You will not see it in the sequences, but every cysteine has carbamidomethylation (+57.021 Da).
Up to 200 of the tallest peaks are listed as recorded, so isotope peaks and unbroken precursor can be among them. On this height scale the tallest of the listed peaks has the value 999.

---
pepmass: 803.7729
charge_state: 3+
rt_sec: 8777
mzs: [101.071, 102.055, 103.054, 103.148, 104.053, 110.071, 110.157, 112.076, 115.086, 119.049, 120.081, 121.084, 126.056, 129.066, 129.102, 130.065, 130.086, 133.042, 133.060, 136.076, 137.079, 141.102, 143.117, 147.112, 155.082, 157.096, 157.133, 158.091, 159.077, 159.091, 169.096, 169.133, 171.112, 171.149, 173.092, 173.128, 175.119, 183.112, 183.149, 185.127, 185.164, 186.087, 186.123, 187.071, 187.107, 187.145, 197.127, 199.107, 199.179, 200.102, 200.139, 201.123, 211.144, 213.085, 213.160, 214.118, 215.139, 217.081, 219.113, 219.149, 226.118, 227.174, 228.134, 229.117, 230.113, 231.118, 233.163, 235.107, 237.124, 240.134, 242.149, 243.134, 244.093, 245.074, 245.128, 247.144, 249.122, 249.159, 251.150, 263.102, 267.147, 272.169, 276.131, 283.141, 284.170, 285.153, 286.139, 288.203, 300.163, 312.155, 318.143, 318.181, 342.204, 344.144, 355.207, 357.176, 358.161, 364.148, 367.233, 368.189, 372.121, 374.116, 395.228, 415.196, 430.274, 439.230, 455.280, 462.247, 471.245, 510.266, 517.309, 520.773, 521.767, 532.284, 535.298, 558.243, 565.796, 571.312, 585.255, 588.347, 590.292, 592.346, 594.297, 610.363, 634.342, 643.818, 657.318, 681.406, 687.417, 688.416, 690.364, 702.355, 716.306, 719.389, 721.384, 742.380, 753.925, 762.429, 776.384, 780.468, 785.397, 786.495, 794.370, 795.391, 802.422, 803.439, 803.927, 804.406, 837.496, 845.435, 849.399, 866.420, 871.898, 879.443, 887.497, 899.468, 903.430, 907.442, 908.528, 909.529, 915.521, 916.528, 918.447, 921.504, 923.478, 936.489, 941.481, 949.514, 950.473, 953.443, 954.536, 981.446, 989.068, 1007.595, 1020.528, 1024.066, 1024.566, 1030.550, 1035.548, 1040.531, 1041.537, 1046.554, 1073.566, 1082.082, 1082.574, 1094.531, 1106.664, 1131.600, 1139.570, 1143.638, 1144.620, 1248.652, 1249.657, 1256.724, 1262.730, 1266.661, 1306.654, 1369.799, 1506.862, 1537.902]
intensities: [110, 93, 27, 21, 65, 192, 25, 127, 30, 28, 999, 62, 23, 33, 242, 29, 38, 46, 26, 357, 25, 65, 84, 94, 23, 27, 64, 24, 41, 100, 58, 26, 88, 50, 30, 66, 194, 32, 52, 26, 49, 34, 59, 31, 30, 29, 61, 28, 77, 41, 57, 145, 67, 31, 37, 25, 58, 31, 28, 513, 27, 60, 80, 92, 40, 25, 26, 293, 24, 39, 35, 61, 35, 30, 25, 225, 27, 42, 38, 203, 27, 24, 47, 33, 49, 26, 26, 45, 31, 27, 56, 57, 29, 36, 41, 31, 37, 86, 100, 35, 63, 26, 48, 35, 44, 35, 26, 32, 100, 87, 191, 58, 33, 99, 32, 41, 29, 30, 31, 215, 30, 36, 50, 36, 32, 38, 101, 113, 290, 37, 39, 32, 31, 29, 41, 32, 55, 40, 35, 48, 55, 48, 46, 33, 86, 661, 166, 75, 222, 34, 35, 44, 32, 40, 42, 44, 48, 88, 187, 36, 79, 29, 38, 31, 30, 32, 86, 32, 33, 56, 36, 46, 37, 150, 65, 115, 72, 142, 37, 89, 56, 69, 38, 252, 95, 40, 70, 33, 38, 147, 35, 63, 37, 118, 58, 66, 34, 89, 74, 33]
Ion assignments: y1 +R = 175.119, y2 +L = 288.203, y4 +AA = 430.274, y5 +S = 517.309, y6 +A = 588.347, y7 +V = 687.417, y8 +V = 786.495, y9 +E = 915.521, y10 +D = 1030.550, y11 +L = 1143.638, y12 +L = 1256.724, y13 +L = 1369.799, y14 +H = 1506.862, y14++ = 753.925, y18++ = 989.068, y19++ +D = 1046.554, y20++ +A = 1082.082, y21++ +V = 1131.600, b2 +FV = 247.144, b3 +A = 318.181, b8 = 903.430, b11 +HLL = 1266.661, y1-NH3 = 158.091, y6-NH3 = 571.312, y20-NH3++ = 1073.566, b4-H2O = 415.196, b11-H2O = 1248.652, a2 = 219.149, internal-VA-CO = 143.117, internal-AL-CO = 157.133, internal-AS = 159.077, internal-VA = 171.112, internal-AL = 185.127, internal-LV-CO = 185.164, internal-AD = 187.071, internal-LL-CO = 199.179, internal-LD-CO = 201.123, internal-LV = 213.160, internal-EL-CO = 215.139, internal-DE-CO = 217.081, internal-LL = 227.174, internal-LD = 229.117, internal-ASA = 230.113, internal-EL = 243.134, internal-DE = 245.074, internal-HL = 251.150, internal-VAD = 286.139, internal-ELV = 342.204, internal-DEV = 344.144, internal-LDE = 358.161, internal-DEE = 374.116, internal-EELV = 471.245, Imm-E = 102.055, Imm-H = 110.071, Imm-F = 120.081, Imm-F isotope = 121.084, y7 isotope = 688.416, y9 isotope = 916.528, b11-H2O isotope = 1249.657
Assignment: FVADEELVHLLLDEVVASAALR 99%
Modified residues: none
Calculated monoisotopic mass: 2408.2951 Da
Share of listed intensity explained: 41%
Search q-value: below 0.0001
Source protein: Vacuolar protein sorting-associated protein 51 homolog (Vps51, Q3UVL4)
Protein's organism: Mus musculus
Neutral mass: 2408.297 Da

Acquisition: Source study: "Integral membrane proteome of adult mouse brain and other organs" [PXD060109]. Derived from Mus musculus. Recorded for this sample: genotype: wild type; material: lung; extract: integral membrane fraction (carbonate-extracted); time: adult. For digestion, trypsin was used.